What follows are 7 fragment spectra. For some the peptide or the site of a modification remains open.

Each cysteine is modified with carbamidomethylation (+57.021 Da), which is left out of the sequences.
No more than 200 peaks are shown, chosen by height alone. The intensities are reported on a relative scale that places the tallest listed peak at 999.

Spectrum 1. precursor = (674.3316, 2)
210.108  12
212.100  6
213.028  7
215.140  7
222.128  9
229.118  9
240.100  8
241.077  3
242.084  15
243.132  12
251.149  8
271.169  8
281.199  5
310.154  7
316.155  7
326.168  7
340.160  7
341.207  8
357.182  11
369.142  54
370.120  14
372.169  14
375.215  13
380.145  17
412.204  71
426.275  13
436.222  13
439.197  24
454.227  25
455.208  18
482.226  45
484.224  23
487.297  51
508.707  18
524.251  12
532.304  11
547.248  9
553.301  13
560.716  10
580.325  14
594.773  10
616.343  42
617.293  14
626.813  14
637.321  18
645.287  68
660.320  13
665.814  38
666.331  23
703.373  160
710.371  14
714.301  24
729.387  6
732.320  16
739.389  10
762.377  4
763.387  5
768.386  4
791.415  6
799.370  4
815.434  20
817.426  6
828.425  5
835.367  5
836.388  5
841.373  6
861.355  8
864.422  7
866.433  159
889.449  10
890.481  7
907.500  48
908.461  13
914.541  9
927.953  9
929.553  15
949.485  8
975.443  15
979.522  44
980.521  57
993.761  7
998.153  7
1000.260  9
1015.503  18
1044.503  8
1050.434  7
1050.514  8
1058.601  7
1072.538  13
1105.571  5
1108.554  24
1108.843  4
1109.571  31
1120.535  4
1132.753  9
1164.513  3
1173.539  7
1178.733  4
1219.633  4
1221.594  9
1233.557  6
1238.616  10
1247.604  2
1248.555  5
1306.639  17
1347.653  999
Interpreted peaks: y4 487.297 | y5 +E 616.343 | y6 +S 703.373 | y7 +Y 866.433 | y8 +L 979.522 | y9 +E 1108.554 | b2 +QE(-18.01) 240.100 | b3 +E 369.142 | b4 +L 482.226 | b5 +Y 645.287 | b6 +S 732.320 | b7 +E 861.355 | b10 +LQA 1173.539 | y3-NH3 357.182 | b6-H2O 714.301 | a2 212.100 | a4 454.227 | a5 617.293 | parent-NH3++ 665.814 | parent 1347.653 | internal YSE 380.145
ID: QE(-18.01)ELYSELQAR
Assignment confidence: uncertain
Also possible: QEE(-18.01)LYSELQAR (outside chance)

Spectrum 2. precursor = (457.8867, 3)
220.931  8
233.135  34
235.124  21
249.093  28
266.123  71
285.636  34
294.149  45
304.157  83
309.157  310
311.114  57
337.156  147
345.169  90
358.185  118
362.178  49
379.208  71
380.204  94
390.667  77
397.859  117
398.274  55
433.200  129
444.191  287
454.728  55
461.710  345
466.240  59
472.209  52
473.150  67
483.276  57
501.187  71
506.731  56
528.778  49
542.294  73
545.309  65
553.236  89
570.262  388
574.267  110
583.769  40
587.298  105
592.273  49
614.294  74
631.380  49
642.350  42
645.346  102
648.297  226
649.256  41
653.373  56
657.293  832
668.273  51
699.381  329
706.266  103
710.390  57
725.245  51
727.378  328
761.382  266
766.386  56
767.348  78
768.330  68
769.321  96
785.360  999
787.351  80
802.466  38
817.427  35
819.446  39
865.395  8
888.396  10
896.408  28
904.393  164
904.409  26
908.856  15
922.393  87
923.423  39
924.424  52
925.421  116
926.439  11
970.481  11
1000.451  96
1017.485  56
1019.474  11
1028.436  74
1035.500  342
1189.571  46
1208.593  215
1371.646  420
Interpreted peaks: y2 +ER 304.157 | y3 +E 433.200 | y4 +H 570.262 | y4++ 285.636 | y5 +S 657.293 | y6 +Q 785.360 | y7++ +H 461.710 | y8 +L 1035.500 | b2 +(+26.02)-YF 337.156 | b4 +LH 587.298 | b4++ 294.149 | b5++ +Q 358.185 | y4-NH3 553.236 | y6-H2O 767.348 | y6-NH3 768.330 | y7-H2O 904.409 | y8-H2O 1017.485 | a2 309.157 | parent 1371.646 | internal HQ 266.123 | internal LHQ 379.208 | internal LHQS 466.240
ID: (+26.02)-YFLHQSHEER
Assignment confidence: favoured

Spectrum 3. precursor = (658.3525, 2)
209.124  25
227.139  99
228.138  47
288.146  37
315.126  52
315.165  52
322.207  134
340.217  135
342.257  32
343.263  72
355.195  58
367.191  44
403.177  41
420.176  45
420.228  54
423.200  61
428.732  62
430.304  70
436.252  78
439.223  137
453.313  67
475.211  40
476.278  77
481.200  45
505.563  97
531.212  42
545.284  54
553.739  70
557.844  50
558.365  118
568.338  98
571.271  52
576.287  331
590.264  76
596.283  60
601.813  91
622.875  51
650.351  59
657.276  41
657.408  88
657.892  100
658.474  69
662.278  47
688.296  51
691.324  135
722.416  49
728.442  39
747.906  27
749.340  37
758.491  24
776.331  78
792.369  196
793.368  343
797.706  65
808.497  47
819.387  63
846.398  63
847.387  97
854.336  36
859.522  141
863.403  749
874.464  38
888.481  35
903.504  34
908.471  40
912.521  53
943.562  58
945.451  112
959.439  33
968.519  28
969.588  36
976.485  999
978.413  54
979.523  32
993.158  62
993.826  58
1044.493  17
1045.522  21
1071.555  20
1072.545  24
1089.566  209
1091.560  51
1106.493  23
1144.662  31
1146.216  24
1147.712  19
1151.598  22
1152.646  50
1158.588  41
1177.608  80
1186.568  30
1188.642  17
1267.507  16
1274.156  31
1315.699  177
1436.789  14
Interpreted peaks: y3 +TYR 439.223 | y4 +H 576.287 | y5 +D 691.324 | y6 +T 792.369 | y7 +A 863.403 | y8 +I 976.485 | y9 +I 1089.566 | y9++ 545.284 | b2 +(+26.02)-LS 227.139 | b3 +I 340.217 | b4 +I 453.313 | y7-H2O++ 423.200 | y8-NH3 959.439 | y9-H2O 1071.555 | y9-NH3 1072.545 | y10-H2O 1158.588 | b3-H2O 322.207 | b7-H2O 722.416 | parent 1315.699
ID: (+26.02)-LSIIATDHTYR
Assignment confidence: uncertain

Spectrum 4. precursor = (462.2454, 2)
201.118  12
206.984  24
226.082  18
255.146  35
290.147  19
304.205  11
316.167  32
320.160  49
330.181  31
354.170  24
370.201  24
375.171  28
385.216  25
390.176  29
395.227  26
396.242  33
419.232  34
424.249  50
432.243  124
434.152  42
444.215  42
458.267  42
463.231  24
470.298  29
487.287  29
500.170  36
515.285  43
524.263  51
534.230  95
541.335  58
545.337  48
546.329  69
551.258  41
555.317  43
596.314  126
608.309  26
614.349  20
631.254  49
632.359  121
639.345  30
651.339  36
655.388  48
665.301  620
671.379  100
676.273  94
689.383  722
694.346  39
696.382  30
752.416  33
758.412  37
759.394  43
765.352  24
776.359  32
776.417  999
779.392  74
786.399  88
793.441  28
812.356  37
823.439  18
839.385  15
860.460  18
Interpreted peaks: none
ID: unknown

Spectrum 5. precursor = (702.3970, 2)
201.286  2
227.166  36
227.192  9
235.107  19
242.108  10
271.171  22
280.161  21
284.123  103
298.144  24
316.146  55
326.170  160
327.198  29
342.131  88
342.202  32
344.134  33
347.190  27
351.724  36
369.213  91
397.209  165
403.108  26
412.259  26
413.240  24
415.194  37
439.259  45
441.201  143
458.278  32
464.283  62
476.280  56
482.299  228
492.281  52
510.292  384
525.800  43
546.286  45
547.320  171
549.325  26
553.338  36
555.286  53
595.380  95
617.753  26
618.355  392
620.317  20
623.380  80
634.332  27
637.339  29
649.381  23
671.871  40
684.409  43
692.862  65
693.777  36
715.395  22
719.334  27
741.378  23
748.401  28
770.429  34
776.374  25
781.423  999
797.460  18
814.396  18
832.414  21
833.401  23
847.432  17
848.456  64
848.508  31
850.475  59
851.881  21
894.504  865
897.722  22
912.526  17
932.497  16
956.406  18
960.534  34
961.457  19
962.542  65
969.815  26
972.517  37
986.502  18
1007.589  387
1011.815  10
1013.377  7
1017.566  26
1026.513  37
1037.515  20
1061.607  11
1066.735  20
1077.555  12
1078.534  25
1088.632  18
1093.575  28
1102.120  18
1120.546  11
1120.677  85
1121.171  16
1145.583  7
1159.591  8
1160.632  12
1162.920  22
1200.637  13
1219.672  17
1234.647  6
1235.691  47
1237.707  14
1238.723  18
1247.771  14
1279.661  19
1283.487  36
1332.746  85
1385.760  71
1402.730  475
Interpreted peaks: none
ID: not identified

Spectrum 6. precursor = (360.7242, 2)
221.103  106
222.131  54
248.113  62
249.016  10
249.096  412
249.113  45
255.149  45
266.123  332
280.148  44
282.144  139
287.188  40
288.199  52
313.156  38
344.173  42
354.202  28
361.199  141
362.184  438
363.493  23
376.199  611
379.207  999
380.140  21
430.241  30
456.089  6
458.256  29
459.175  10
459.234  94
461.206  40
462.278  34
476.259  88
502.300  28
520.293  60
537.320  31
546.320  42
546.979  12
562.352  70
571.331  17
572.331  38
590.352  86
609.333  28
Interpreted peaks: none
ID: unassigned

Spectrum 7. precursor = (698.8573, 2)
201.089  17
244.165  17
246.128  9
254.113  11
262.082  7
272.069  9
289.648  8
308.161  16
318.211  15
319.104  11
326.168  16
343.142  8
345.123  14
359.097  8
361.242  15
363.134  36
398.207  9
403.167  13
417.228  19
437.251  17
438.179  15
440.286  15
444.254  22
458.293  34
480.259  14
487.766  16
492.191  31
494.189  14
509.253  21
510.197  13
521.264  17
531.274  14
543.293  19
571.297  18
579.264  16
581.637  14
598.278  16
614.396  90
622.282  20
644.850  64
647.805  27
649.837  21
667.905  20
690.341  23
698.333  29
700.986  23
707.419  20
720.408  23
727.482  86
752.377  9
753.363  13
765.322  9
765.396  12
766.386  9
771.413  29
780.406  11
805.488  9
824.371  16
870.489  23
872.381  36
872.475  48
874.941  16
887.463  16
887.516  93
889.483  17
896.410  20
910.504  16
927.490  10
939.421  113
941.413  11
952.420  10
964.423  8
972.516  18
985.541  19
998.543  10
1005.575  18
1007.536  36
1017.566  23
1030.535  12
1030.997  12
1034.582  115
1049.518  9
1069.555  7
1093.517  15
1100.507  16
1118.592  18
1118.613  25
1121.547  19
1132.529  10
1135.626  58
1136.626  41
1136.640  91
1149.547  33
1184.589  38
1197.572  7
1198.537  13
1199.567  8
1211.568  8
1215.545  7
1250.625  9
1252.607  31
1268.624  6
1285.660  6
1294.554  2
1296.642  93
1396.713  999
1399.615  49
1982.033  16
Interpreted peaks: y3 +LTK 361.242 | y4 +P 458.293 | y5 +R 614.396 | y6 +L 727.482 | y7 +C 887.516 | y7++ 444.254 | y8 +F 1034.582 | y9 +T 1135.626 | b2 +TC 262.082 | b3 +T 363.134 | b4 +F 510.197 | b7 +CLR 939.421 | b9 +PL 1149.547 | y4-H2O 440.286 | y7-NH3 870.489 | y8-NH3 1017.566 | y9-NH3 1118.592 | b3-H2O 345.123 | b4-H2O 492.191 | b9-NH3 1132.529 | parent-NH3++ 690.341 | y9 isotope 1136.626
ID: TCTFCLRPLTK
Assignment confidence: secure

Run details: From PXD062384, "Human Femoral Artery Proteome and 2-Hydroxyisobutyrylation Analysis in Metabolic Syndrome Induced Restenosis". Derived from Homo sapiens. Enzymatic digestion was performed using trypsin. MS instrument: timsTOF Pro. Fragment m/z values are singly charged equivalents where a charge could be assigned, and as recorded otherwise.